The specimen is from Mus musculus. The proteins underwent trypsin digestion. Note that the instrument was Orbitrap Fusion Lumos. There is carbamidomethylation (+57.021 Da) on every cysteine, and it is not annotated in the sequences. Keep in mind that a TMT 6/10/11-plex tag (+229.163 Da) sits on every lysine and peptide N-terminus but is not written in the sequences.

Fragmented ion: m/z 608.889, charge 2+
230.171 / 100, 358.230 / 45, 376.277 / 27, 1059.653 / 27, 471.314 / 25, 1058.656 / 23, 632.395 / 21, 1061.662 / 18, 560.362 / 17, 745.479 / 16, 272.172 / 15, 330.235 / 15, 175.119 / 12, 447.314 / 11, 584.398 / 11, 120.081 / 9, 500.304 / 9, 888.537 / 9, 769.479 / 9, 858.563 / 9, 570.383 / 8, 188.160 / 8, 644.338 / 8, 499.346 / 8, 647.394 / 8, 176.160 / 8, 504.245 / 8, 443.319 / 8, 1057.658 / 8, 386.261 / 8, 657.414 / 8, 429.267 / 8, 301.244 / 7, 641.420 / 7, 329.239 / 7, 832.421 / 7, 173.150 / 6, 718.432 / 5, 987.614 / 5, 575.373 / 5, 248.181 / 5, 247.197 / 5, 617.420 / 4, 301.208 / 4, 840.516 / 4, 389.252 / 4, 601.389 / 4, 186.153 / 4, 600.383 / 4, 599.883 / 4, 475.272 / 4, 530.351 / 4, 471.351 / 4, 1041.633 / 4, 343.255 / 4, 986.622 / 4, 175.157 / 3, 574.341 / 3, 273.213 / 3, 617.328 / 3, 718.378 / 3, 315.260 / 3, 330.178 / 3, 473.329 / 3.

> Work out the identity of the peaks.
y1 +K at 376.277, y3 +PS at 560.362, y4 +S at 647.394, y5 +A at 718.432, y7 +GL at 888.537, b1 +V at 329.239, b2 +G at 386.261, b3 +L at 499.346, b4 +A at 570.383, b5 +S at 657.414, a1 at 301.244, a3 at 471.351, precursor-H2O++ at 599.883, cleaved tag at 230.171, precursor-H2O++ 13C at 600.383

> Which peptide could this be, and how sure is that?
VGLASPSK
Confidence: 99%
Competing matches: none found
Apparently also in the isolation window: NCLTNFHGM(ox)DLTR (3+, m/z 608.63): y1 at 175.119, y3 at 389.252, b2 at 504.245, b3 at 617.328, b4 at 718.378, b5 at 832.421